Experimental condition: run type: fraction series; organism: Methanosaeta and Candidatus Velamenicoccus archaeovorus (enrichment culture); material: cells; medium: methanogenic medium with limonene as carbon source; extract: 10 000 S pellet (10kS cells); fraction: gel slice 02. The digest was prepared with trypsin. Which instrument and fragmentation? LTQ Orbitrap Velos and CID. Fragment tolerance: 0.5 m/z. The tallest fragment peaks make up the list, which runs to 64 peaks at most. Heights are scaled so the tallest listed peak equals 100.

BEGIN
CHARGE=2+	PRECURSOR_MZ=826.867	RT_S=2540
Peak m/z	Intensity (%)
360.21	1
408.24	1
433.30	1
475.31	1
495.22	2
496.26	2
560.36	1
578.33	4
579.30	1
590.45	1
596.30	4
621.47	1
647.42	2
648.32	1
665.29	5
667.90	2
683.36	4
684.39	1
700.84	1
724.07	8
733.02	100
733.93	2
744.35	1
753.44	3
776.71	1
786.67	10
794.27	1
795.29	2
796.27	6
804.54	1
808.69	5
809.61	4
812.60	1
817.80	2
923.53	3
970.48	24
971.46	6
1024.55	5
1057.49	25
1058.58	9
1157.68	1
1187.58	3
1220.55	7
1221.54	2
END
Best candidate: TSPFYSPETM(+15.99)SSFR (0.99)
PTMs: oxidation on M10 | Chemical formula: C73H105N17O25S | Monoisotopic mass: 1651.7188 Da | Matched intensity: 76% | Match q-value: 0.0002 | Observed mass: 1651.719 Da
Fragment assignments: 733.02 (y12++), 1057.49 (y9), 970.48 (y8), 1058.58 (y9 M+1), 724.07 (y12-H2O++), 1220.55 (y10), 971.46 (y8 M+1), 665.29 (b6-H2O), 683.36 (b6), 596.30 (b5), 578.33 (b5-H2O), 1221.54 (y10 M+1), 817.80 (precursor-H2O++), 496.26 (y4), 744.35 (y6), 579.30 (b5-H2O M+1), 684.39 (b6 M+1)